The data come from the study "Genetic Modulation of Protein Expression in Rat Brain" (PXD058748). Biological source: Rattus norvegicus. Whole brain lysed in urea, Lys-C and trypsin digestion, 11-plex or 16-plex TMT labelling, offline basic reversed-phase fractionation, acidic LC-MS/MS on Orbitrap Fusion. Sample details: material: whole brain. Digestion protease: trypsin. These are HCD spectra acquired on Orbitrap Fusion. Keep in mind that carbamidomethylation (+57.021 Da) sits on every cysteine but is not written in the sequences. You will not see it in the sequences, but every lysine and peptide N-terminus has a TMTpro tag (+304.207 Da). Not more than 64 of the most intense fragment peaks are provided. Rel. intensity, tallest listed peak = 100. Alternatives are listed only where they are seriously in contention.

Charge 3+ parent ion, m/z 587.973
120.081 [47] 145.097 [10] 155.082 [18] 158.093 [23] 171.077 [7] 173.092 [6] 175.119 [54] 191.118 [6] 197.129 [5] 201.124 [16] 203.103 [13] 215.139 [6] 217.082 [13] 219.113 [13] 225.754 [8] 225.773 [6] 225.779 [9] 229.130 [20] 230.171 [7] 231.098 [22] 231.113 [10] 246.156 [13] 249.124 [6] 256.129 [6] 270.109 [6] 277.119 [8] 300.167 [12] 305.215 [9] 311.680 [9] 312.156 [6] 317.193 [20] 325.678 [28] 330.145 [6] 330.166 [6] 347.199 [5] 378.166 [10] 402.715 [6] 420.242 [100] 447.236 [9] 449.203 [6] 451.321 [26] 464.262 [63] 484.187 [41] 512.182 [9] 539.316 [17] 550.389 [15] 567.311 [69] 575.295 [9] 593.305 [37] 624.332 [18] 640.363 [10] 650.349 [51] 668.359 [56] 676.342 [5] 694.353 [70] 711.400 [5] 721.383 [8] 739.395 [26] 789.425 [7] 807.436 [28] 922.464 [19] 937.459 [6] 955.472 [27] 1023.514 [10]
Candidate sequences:
* DFTATDLTEFAAR (near certain, 99%)
Modifications: only the fixed ones
Intensity explained: 81%
Bond coverage: 12 of 12
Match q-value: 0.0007
Protein's organism: Rattus norvegicus
Order not fixed by the main ion series: none
Ions assigned: b1 at 420.24, y6 at 694.35, b2 at 567.31, y4 at 464.26, b3 at 668.36, y1 at 175.12, b3-H2O at 650.35, imm F at 120.08, y5 at 593.31, y7 at 807.44, b6 at 955.47, b4 at 739.40, y1-NH3 at 158.09, int TE at 231.10, y3 at 317.19, y2-NH3 at 229.13, y8 at 922.46, int TA-H2O at 155.08, a2 at 539.32, y2 at 246.16, int FA at 219.11, int TE-CO at 203.10, int TD at 217.08, y3-NH3 at 300.17, int FT-H2O at 231.11, y9 at 1023.51, int TEF at 378.17, int TA-CO at 145.10, a3 at 640.36, y5-H2O at 575.30, cleaved tag at 305.22, y4-NH3 at 447.24, int EF at 277.12, b4-H2O at 721.38, y7-H2O at 789.43, int FT at 249.12, int TDL-H2O at 312.16, int FA-CO at 191.12, b6-H2O at 937.46, int LT at 215.14, int TEFA at 449.20, int TDL at 330.17, int TA at 173.09, a4 at 711.40, y6-H2O at 676.34, int LT-H2O at 197.13